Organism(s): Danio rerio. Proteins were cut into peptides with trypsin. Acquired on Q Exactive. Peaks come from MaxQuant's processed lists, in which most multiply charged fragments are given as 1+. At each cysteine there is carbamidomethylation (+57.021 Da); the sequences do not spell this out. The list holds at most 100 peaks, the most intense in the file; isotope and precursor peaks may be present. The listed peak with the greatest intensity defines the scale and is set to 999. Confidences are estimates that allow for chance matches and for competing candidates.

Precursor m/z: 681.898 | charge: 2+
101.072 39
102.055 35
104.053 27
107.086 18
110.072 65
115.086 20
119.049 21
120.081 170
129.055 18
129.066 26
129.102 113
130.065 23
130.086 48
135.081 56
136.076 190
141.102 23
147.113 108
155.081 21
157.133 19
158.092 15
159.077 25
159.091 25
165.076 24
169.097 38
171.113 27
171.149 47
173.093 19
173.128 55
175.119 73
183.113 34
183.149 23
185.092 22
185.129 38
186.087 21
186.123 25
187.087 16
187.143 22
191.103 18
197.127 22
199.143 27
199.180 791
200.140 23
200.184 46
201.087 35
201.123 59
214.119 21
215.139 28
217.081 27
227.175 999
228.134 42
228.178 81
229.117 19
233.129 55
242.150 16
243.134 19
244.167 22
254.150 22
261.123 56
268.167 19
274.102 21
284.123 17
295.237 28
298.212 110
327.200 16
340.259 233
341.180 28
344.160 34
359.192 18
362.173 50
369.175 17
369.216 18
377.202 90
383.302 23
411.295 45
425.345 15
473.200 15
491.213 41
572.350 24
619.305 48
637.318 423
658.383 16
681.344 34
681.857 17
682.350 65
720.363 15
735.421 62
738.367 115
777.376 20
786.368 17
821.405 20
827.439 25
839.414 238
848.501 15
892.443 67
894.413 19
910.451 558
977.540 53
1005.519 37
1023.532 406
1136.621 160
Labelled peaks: 147.113 is y1+, 377.202 is y3+, 637.318 is y5+, 738.367 is y6+, 839.414 is y7+, 910.451 is y8+, 1023.532 is y9+, 1136.621 is y10+, 227.175 is b2+, 340.259 is b3+, 129.102 is y1-H2O+, 130.086 is y1-NH3+, 359.192 is y3-H2O+, 619.305 is y5-H2O+, 720.363 is y6-H2O+, 821.405 is y7-H2O+, 892.443 is y8-H2O+, 1005.519 is y9-H2O+, 199.180 is a2+, 155.081 is internal AT-H2O, 157.133 is internal IA-CO, 173.093 is internal AT, 185.129 is internal IA, 233.129 is internal PY-CO, 261.123 is internal PY, 298.212 is internal IIA, 344.160 is internal TPY-H2O, 362.173 is internal TPY, 411.295 is internal LIIA, 491.213 is internal PYTE, 102.055 is immonium E, 136.076 is immonium Y, 200.184 is a2+ isotope, 228.178 is b2+ isotope
Likeliest peptide: LLIIATTPYTEK [0.99]
Elemental formula: C64H107N13O19
Theoretical neutral mass: 1361.7806 Da
Bond coverage: 8 of 11
Protein: RuvB-like 2 (ruvbl2, P83571)
Precursor neutral mass: 1361.781 Da